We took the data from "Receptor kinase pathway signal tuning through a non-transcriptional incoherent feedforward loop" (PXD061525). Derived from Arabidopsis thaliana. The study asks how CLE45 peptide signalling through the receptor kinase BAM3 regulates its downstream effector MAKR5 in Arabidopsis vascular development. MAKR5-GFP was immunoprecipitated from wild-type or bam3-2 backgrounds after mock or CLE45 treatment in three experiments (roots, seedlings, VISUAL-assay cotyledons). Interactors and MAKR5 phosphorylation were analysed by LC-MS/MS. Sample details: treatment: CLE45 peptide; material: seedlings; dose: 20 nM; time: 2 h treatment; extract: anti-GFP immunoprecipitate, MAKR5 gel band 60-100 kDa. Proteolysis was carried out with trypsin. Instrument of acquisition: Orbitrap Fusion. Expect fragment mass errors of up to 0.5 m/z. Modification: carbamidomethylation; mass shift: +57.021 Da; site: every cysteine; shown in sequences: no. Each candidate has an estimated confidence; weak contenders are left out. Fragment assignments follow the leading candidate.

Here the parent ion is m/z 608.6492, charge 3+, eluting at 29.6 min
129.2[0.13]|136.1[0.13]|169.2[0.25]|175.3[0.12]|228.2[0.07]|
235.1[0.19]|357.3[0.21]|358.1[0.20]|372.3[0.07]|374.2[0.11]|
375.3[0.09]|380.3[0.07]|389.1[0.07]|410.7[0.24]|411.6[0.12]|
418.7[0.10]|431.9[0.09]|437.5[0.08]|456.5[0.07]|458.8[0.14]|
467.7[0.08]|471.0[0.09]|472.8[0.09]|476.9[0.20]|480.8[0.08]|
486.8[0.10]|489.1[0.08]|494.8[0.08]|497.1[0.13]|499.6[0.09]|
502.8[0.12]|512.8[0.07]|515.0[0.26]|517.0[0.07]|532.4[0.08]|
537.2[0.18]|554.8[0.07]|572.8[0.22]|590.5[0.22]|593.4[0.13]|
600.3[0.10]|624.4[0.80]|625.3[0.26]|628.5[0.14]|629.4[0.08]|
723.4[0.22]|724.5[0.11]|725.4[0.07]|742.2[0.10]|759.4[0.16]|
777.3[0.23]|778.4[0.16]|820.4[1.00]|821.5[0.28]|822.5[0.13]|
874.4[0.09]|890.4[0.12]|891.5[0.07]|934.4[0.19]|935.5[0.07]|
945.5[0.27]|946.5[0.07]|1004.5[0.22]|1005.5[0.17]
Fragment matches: 136.1 imm. Y | 235.1 a(2) | 374.2 y(3) | 389.1 b(7)++ | 410.7 y(7)++ | 467.7 y(8)++ | 489.1 b(4)-NH3 | 502.8 b(9)++ | 537.2 y(4) | 593.4 b(5) | 624.4 y(5) | 625.3 y(5) isotope | 723.4 y(6) | 724.5 y(6) isotope | 759.4 b(7)-H2O | 777.3 b(7) | 820.4 y(7) | 821.5 y(7) isotope | 890.4 b(8) | 891.5 b(8) isotope | 934.4 y(8) | 935.5 y(8) isotope | 1004.5 b(9) | 1005.5 b(9) isotope
Top candidate: YVKDSPSINPVSYAQR
Posterior probability: 99%
Molecular formula: C81H126N22O26
Backbone bonds with an ion: 8 of 15
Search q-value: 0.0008
Neutral mass: 1822.926 Da